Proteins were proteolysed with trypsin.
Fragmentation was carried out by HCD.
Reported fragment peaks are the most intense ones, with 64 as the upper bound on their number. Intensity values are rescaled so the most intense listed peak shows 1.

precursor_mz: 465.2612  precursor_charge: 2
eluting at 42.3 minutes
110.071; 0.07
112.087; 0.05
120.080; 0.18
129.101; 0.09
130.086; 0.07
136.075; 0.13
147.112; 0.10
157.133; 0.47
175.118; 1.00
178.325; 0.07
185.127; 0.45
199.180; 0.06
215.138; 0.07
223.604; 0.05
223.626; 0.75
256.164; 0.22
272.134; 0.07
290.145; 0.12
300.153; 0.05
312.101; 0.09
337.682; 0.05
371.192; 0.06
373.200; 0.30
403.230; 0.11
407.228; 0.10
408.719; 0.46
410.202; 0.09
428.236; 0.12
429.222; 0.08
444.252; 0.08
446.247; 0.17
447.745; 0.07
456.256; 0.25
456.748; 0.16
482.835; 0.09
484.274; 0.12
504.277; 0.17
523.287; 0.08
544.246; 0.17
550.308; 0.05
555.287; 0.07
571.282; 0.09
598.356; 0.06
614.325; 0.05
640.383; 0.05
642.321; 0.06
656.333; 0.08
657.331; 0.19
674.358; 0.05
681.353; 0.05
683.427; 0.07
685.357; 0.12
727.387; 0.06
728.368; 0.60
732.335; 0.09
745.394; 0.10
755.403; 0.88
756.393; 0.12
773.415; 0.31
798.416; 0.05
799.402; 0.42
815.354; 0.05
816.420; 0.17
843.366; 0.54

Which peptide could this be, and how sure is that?
- LAALDRDR, 99%

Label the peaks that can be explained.
imm(R-NH3)	112.087
a2	157.133
y1	175.118
b2	185.127
b3	256.164
y2-H2O	272.134
y2	290.145
ALD internal	300.153
y5²⁺	337.682
AALD internal	371.192
y6²⁺	373.200
y7²⁺	408.719
y3-H2O	428.236
y3-NH3	429.222
y3	446.247
p-H2O²⁺	456.256
p-NH3²⁺	456.748
b5	484.274
y4-NH3	544.246
b6	640.383
y5-NH3	657.331
y5	674.358
y6-H2O	727.387
y6-NH3	728.368
y6	745.394
b7	755.403
y7-H2O	798.416
y7-NH3	799.402

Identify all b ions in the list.
b2, b3, b5, b6 and b7.

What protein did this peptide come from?
Translation initiation factor 3 N-terminal domain-containing protein (AAT19DRAFT_16427, A0A2T0A3D3, Rhodotorula toruloides), residues 111 to 118; it is shared, with other genes numbering 3.

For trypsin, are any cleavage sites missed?
The missed-cleavage count is 1, with no cut after R6.

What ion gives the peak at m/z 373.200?
Ion y6²⁺ is the peak at m/z 373.200: the last 6 residues (ALDRDR), charge 2+.